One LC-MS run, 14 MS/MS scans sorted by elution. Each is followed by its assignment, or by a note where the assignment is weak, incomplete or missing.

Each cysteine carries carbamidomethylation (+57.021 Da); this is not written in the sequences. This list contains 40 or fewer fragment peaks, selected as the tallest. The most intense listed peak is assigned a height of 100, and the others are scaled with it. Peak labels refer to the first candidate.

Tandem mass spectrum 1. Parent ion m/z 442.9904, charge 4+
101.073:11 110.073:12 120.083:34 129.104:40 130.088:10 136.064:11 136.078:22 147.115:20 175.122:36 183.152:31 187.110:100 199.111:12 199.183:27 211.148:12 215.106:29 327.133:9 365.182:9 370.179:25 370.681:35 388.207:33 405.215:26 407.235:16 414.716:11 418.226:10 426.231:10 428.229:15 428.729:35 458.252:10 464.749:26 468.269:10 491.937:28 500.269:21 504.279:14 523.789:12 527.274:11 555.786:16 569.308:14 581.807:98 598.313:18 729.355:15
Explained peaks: y1 175.122, y8 2+ 500.269, y9-NH3 2+ 555.786, a2 199.183, immonium H 110.073
Likeliest peptide: IIDGATAQNAM(+15.99)NHIKR
Est. probability: 60%
Runners-up: something else, probability 40%

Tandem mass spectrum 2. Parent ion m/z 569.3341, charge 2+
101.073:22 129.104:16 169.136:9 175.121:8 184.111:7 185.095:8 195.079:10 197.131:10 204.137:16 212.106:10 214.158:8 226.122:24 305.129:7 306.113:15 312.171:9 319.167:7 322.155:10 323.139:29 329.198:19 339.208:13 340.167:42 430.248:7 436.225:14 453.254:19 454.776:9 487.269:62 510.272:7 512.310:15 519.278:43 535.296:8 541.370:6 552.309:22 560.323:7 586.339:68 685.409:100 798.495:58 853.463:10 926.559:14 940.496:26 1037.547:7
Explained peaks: y1 175.121, y3 329.198, y4 430.248, y5 487.269, y6 586.339, y7 685.409, y8 798.495, y9 926.559, y10 2+ 512.310, b2 212.106, b3 340.167, b4 453.254, y9-H2O 2+ 454.776, b2-NH3 195.079, b3-H2O 322.155, b3-NH3 323.139, b4-NH3 436.225, b5-NH3 535.296, a2 184.111, a3 312.171, precursor-H2O 2+ 560.323, internal PQ 226.122, internal PQI 339.208, immonium Q 101.073
Likeliest peptide: NPQIVVGTPGR
Est. probability: 90%

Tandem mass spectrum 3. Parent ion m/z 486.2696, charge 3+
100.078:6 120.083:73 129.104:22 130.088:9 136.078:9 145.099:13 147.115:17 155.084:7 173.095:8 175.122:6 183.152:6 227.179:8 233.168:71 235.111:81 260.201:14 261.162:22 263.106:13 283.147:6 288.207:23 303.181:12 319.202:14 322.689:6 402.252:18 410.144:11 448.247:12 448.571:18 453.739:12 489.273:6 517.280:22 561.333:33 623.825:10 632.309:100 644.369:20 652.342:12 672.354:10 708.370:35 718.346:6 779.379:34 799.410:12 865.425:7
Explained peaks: y1 175.122, y2 288.207, y6 718.346, y11 2+ 623.825, y12 2+ 672.354, y12 3+ 448.571, a2 183.152
Likeliest peptide: LPGITEKDAEDIR
Est. probability: 90%

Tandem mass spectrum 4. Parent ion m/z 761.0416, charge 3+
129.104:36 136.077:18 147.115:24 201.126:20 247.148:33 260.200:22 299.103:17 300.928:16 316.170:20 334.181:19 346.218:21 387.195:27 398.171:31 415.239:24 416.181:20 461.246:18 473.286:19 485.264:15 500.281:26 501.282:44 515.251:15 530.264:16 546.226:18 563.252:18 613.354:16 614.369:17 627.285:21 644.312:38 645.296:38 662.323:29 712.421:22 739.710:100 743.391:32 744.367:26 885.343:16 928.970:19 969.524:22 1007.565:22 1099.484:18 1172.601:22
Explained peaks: y1 147.115, y7 885.343, b6 613.354, b7 712.421, b9 969.524, b9 2+ 485.264, b17 2+ 928.970, y1-H2O 129.104, precursor-CH4SO 3+ 739.710
Likeliest peptide: RAGINTVQELADKSEEDM(+15.99)MK
Est. probability: 45%
Runners-up: RAGINTVQELADKSEEDMM(+15.99)K, probability 40%
Localization is not certain.

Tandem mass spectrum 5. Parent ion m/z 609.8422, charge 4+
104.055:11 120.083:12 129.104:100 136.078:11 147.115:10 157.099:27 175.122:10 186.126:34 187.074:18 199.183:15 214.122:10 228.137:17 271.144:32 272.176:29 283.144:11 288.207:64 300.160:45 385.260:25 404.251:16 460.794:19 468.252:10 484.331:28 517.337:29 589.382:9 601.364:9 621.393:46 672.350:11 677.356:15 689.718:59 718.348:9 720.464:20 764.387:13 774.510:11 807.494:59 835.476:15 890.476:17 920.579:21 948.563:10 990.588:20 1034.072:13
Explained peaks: y1 175.122, y2 288.207, y6 718.348, y12 2+ 672.350, y19 2+ 1034.072, y19 3+ 689.718, b2 157.099, b3 271.144, a2 129.104, internal PNA 283.144
Likeliest peptide: GVNVPNASIKLPGITEKDAEDIR
Est. probability: 90%

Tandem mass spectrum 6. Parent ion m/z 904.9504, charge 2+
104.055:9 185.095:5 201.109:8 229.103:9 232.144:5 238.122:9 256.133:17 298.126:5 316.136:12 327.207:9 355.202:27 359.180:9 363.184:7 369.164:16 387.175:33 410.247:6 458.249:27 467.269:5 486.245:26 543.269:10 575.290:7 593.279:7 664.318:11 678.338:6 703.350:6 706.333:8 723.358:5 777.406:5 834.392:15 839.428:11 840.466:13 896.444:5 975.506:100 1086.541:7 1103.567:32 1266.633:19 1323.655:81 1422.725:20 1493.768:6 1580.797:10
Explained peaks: y2 232.144, y3 363.184, y5 593.279, y6 664.318, y7 777.406, y9 975.506, y10 1103.567, y11 1266.633, y12 1323.655, y13 1422.725, y14 1493.768, y15 1580.797, y16 2+ 839.428, b2 229.103, b3 316.136, b4 387.175, b5 486.245, b6 543.269, b7 706.333, b8 834.392, y10-NH3 1086.541, y13-NH3 2+ 703.350, b3-H2O 298.126, b4-H2O 369.164, a2 201.109, a4 359.180, a5 458.249, a7 678.338, precursor-NH3 2+ 896.444, internal PS 185.095, internal PSA-H2O 238.122, internal PSA 256.133, internal PSAV 355.202, internal PSAVGY 575.290, immonium M 104.055
Likeliest peptide: MPSAVGYQPTLATEMGR
Est. probability: 99%

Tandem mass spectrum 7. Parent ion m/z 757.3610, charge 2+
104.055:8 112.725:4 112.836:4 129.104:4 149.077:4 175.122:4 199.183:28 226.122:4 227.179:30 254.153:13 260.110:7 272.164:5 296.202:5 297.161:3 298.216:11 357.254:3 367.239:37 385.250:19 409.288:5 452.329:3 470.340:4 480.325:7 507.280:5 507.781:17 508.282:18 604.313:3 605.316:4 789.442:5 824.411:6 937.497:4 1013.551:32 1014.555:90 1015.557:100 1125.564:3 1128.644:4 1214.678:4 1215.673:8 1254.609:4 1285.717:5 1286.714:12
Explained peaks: y7 824.411, y8 937.497, y10 1125.564, y11 1254.609, b2 260.110, y1-H2O 129.104, immonium M 104.055
Likeliest peptide: MQEGMLSLM(+15.99)QMAK
Est. probability: 45%
Runners-up: MQEGMLSLMQM(+15.99)AK, probability 45%
Localization is not certain.
Likely also present: LIASIPQALAQTER [z=2] - y1 175.122, b2 227.179, b3 298.216, b4 385.250, y5 604.313, y9 1013.551

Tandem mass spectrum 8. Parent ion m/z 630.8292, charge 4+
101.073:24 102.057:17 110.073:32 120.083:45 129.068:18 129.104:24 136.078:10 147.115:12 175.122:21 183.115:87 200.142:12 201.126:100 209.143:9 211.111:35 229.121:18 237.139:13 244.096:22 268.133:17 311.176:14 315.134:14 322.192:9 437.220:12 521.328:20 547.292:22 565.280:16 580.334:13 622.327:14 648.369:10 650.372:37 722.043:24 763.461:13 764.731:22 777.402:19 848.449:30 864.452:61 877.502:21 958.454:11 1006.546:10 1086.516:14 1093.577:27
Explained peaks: y1 175.122, y4 521.328, y5 650.372, y6 763.461, y7 877.502, y8 1006.546, y9 1093.577, y9 2+ 547.292, y15 2+ 864.452, y16 3+ 622.327, y19 3+ 722.043, y21 3+ 764.731, b2 229.121, b2-H2O 211.111, b3-H2O 268.133, a1 102.057, a2 201.126, internal GA-CO 101.073, internal GA 129.068, internal AK 200.142, internal EN 244.096, internal GADA 315.134, internal AIH 322.192, internal DAIH 437.220, immonium H 110.073, immonium F 120.083, immonium Y 136.078
Likeliest peptide: EVGADAIHPGYGFLSENLEFAKR
Est. probability: 99%

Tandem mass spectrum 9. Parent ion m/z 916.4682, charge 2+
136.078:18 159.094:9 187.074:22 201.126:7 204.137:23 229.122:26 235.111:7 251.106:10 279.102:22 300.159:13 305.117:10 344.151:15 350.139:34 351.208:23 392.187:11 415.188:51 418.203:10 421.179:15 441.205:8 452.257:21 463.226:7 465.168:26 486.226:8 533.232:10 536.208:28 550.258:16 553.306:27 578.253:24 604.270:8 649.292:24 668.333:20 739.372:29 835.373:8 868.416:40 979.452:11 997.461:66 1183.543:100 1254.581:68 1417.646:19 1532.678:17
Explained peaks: y8-NH3 2+ 463.226
Likeliest peptide: EAAGLFDVSHMGEITVR
Est. probability: 60%
Runners-up: HRNGGDVYVVGCTNVGK, probability 5%; something else, probability 35%
Different peptides fit this precursor.

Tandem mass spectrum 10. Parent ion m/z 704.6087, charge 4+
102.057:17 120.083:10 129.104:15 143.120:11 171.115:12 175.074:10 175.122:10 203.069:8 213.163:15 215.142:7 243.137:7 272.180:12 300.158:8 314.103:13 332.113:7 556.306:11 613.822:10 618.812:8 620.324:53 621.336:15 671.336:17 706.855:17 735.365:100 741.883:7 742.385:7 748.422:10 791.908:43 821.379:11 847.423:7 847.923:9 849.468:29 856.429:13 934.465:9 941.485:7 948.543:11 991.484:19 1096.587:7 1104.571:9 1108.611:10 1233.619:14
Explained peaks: y1 175.122, y5 620.324, y6 748.422, y7 849.468, y8 948.543, y9 2+ 556.306, y10 2+ 613.822, y11 2+ 671.336, y12 2+ 706.855, y13 2+ 735.365, y14 2+ 791.908, y15 2+ 856.429, y17 2+ 941.485, b2 203.069, b3 332.113, b7 821.379, b8 934.465, b9 991.484, b10 1104.571, b11 1233.619, y15-H2O 2+ 847.423, y15-NH3 2+ 847.923, b3-H2O 314.103, a2 175.074, internal LG-CO 143.120, internal LG 171.115, internal VL 213.163, internal LE-CO 215.142, internal LE 243.137, internal GLE 300.158, immonium E 102.057, immonium F 120.083
Likeliest peptide: DSEFDKVLGLELGADDYVTKPFSNR
Est. probability: 99%

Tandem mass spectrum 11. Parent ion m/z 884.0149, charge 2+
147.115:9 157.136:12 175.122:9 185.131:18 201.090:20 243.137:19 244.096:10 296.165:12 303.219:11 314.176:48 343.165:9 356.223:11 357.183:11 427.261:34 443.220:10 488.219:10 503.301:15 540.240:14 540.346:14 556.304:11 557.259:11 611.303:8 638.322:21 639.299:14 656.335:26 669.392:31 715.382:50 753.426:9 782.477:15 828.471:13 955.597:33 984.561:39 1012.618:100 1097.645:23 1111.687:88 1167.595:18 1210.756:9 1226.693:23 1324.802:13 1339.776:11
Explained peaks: y1 147.115, y9 955.597, y10 1012.618, y11 1111.687, y12 1210.756, y13 1324.802, b2 201.090, b3 314.176, b4 443.220, b5 557.259, b6 656.335, b3-H2O 296.165, b5-NH3 540.240, b6-H2O 638.322, internal LE 243.137, internal EN 244.096, internal ENV 343.165, internal LEN 357.183
Likeliest peptide: EALENVVGPVLTDVALK
Est. probability: 99%
Likely also present: AIELLELVGIPDAEKR [z=2] - y1 175.122, b2 185.131, y2 303.219, b4 427.261, y4 503.301, b5 540.346, b6 669.392, y6 715.382, b7 782.477, y7 828.471, y9 984.561, y10 1097.645, y11 1226.693, y12 1339.776

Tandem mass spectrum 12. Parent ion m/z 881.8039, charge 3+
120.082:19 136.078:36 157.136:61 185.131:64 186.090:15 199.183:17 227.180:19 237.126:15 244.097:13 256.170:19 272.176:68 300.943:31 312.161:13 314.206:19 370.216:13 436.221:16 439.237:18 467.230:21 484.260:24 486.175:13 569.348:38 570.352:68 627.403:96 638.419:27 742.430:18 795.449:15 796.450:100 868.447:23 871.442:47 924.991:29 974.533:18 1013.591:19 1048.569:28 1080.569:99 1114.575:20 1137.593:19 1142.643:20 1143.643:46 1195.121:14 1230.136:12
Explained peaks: y5 627.403, y5 2+ 314.206, y6 742.430, y9 1013.591, y15 2+ 868.447, y16 2+ 924.991, y17 2+ 974.533, y19 2+ 1080.569, y20 2+ 1137.593, y22 2+ 1230.136, b2 185.131, b3 256.170, b4 370.216, b5 484.260, y10-H2O 1142.643, y10-NH3 1143.643, y19-CH4SO 2+ 1048.569, b5-NH3 467.230, a2 157.136, internal AN 186.090, internal LL-CO 199.183, internal LL 227.180, internal PDV 312.161, immonium F 120.082
Likeliest peptide: ALANNPDVLLM(+15.99)DEAFSALDPLNRK
Est. probability: 90%

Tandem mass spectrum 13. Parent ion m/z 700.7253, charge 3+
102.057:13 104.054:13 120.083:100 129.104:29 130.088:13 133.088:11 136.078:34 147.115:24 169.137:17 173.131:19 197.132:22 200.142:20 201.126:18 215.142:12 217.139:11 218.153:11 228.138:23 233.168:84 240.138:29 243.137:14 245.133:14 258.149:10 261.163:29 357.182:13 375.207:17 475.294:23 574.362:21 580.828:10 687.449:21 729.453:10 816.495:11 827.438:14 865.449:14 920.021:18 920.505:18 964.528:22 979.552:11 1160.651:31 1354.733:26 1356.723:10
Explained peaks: y1 147.115, y2 218.153, y5 475.294, y6 574.362, y7 687.449, y8 816.495, y9 979.552, y12 1354.733, b2 261.163, b3 375.207, y1-H2O 129.104, y1-NH3 130.088, y2-H2O 200.142, y2-NH3 201.126, a2 233.168, internal IE-CO 215.142, internal LN 228.138, internal EK-H2O 240.138, internal IE 243.137, internal PF 245.133, internal EK 258.149, internal NIE 357.182, immonium E 102.057, immonium M 104.054, immonium F 120.083, immonium Y 136.078
Likeliest peptide: FLNIEKPFMYELVGTVAK at M+1
Est. probability: 90%

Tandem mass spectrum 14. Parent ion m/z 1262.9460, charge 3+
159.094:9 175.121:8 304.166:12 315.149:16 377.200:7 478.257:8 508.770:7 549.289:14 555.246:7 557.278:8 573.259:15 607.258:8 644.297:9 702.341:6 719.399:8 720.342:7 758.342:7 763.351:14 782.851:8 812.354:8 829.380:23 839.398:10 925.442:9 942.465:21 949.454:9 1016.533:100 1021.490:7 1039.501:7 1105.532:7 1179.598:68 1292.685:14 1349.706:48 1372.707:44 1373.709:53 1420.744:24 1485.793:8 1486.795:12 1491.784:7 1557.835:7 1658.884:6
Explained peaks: y1 175.121, y3 377.200, y5 549.289, y7 719.399, y10 1016.533, y10 2+ 508.770, y11 1179.598, y12 1292.685, y13 1349.706, y14 1420.744, y15 1491.784, b6 573.259, b7 644.297, b8 758.342, b9 829.380, b10 942.465, b11 1105.532, b6-H2O 555.246, b9-NH3 812.354, b10-NH3 925.442
Likeliest peptide: AEASDVANAIYDGTDAIMLSGETAAGLYPAEAVATMAR
Est. probability: 90%

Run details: Experimental condition: material: bacterial cells; medium: meat simulation medium; time: exponential growth phase. Proteins were digested with trypsin. The peptide ions were fragmented by HCD; the mass spectrometer was Q Exactive HF-X.